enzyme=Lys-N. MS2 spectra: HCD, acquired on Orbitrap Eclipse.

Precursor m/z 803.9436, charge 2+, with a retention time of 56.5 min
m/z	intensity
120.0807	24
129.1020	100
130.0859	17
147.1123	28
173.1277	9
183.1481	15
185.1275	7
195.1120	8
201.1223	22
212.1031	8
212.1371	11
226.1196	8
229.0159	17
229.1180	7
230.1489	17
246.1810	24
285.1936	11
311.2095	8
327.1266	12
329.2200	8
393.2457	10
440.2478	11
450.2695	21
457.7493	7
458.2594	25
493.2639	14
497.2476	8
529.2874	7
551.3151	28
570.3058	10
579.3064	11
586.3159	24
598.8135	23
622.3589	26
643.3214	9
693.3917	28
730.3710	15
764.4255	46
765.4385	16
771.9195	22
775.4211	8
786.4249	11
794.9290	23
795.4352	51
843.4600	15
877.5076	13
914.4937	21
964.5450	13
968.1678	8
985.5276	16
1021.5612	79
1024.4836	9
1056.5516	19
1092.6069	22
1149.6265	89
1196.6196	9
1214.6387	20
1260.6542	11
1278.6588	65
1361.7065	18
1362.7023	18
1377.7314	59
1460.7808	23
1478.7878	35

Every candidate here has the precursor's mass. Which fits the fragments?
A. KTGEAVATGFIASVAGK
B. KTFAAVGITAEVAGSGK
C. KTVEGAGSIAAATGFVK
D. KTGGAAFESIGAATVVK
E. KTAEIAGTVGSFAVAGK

C

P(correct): 99%
Labelled peaks: 120.0807 = imm(F), 129.1020 = y1-H2O, 130.0859 = y1-NH3, 147.1123 = y1, 173.1277 = internal-TV-CO, 185.1275 = internal-IA, 201.1223 = internal-TV, 212.1371 = b2-H2O, 229.1180 = internal-VE, 230.1489 = b2, 246.1810 = y2, 311.2095 = b3-H2O, 329.2200 = b3, 393.2457 = y3, 440.2478 = b4-H2O, 450.2695 = y4, 457.7493 = b10++, 458.2594 = b4, 493.2639 = b11++, 551.3151 = y5, 570.3058 = b13-H2O++, 579.3064 = b13++, 586.3159 = b6, 598.8135 = b14-H2O++, 622.3589 = y6, 693.3917 = y7, 730.3710 = b8, 764.4255 = y8, 794.9290 = parent-H2O++, 795.4352 = parent-NH3++, 843.4600 = b9, 877.5076 = y9, 914.4937 = b10, 964.5450 = y10, 985.5276 = b11, 1021.5612 = y11, 1056.5516 = b12, 1092.6069 = y12, 1149.6265 = y13, 1196.6196 = b14-H2O, 1214.6387 = b14, 1260.6542 = y14-H2O, 1278.6588 = y14, 1361.7065 = b15, 1362.7023 = b15 isotope, 1377.7314 = y15, 1460.7808 = b16, 1478.7878 = y16